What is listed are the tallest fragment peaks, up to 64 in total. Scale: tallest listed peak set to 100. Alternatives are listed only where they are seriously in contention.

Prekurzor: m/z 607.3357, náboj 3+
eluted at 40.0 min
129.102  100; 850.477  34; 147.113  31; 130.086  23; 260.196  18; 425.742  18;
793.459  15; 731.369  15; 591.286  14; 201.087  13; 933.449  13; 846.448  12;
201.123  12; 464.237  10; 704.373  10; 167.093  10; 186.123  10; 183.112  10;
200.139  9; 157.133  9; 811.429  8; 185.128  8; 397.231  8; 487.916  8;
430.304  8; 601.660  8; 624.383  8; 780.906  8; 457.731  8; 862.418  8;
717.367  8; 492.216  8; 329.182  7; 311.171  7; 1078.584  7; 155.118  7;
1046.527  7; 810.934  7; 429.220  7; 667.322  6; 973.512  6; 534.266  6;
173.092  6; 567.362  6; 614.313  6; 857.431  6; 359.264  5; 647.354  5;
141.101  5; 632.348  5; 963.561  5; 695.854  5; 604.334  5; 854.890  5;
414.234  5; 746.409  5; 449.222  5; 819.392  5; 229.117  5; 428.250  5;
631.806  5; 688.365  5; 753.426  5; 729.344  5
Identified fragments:
* 129.102 = y1-H2O
* 130.086 = y1-NH3
* 147.113 = y1
* 173.092 = internal-AE-CO
* 183.112 = b2-NH3
* 186.123 = internal-GK
* 200.139 = b2
* 201.087 = internal-AE
* 201.123 = internal-EV-CO
* 229.117 = internal-EV
* 260.196 = y2
* 311.171 = b3-H2O
* 329.182 = b3
* 359.264 = y3
* 414.234 = internal-VEGK
* 425.742 = y7 2+
* 428.250 = b4
* 429.220 = b8 2+
* 430.304 = y4
* 492.216 = internal-PEH[Carbamidomethyl]A
* 534.266 = internal-LPEH[Carbamidomethyl]
* 591.286 = internal-PEH[Carbamidomethyl]AV
* 601.660 = precursor-NH3 3+
* 614.313 = b6
* 624.383 = y5
* 632.348 = y11 2+
* 688.365 = y12-NH3 2+
* 695.854 = b12 2+
* 704.373 = internal-PEH[Carbamidomethyl]AVL
* 731.369 = b13 2+
* 746.409 = y13 2+
* 753.426 = y6
* 780.906 = b14 2+
* 810.934 = y14 2+
* 811.429 = y14 2+ isotope
* 846.448 = y15 2+
* 850.477 = y7
* 857.431 = b8
* 963.561 = y8
* 1078.584 = y9
What it could be:
1) KAEVEGKDLPEH[Carbamidomethyl]AVLK (confidence 0.45)
2) KAEVEGKDLPE[Carbamidomethyl]HAVLK (confidence 0.30)
Precursor neutral mass: 1818.985 Da

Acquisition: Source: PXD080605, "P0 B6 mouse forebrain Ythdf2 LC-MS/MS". The origin of the sample is Mus musculus. The study identifies proteins that interact with the m6A reader Ythdf2 in newborn (P0) mouse forebrain, and asks how m6A loss changes these interactions. Forebrain lysates from Mettl14 Nestin-Cre conditional knockout and wild-type mice were immunoprecipitated with an anti-Ythdf2 antibody or with control IgG, and the bound proteins were analysed by LC-MS/MS. Conditions of this sample: strain: C57BL/6; material: forebrain; time: postnatal day 0; genotype: Mettl14 conditional knockout (Nestin-Cre); treatment: Ythdf2 antibody pull-down; extract: co-immunoprecipitation, in-gel digest. Proteins were proteolysed with trypsin. Spectra were recorded on Q Exactive Plus using HCD fragmentation.